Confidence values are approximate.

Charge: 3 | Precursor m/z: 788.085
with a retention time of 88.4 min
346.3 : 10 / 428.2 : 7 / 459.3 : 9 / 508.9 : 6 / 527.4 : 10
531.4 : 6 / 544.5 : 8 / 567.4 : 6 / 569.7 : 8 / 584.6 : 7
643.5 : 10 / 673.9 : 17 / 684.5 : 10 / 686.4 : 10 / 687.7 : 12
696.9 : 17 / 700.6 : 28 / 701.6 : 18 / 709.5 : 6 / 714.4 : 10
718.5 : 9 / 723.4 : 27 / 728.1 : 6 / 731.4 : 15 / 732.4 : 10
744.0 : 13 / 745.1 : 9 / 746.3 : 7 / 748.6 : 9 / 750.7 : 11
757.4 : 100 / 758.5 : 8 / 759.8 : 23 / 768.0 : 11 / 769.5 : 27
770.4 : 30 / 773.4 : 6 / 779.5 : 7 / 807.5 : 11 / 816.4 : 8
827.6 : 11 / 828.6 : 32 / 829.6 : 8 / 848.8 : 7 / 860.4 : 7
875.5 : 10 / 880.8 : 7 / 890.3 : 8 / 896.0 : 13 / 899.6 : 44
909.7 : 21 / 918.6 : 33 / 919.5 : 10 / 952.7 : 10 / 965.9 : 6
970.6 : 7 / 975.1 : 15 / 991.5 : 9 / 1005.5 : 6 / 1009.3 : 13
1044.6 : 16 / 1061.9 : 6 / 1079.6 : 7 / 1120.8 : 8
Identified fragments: y3 +AQK = 346.3 | y4 +I = 459.3 | y7 +GKS = 731.4 | b7 = 890.3 | b13 2+ = 723.4 | b15 2+ +AD = 816.4 | b18 2+ +GKS = 952.7 | b19 2+ +I = 1009.3 | b20 3+ +A = 696.9 | b6-H2O = 773.4 | b15-H2O 2+ = 807.5 | y7-NH3 or b13-H2O 2+ = 714.4 | b20 2+ or b9-H2O = 1044.6
Sequence: LTDQWFVATTKPGADGKSIAQK
Probability correct: 0.75
Lower-ranked matches: -
Measured neutral mass: 2361.233 Da

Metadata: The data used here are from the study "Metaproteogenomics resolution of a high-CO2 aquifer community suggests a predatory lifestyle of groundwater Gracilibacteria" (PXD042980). Metaproteogenomics of a high-CO2 cold-water geyser groundwater community enriched in Gracilibacteria, sampled over a 12-day time series. Groundwater was sequentially filtered onto 0.2-µm and 0.1-µm filters; metaproteomes were measured for a time series of 0.2-µm filters, pooled size fractions and a bulk 0.1-µm filter to infer Gracilibacteria lifestyle from expressed proteins. Recorded for this sample: organism: groundwater microbial community; material: filtered groundwater biomass; setting: high-CO2 cold-water geyser groundwater; extract: SDS protein extract, in-gel tryptic digest. Digestion: trypsin. These are CID spectra acquired on LTQ Orbitrap Elite. Fragments were measured at unit resolution, so match them within 0.5 m/z.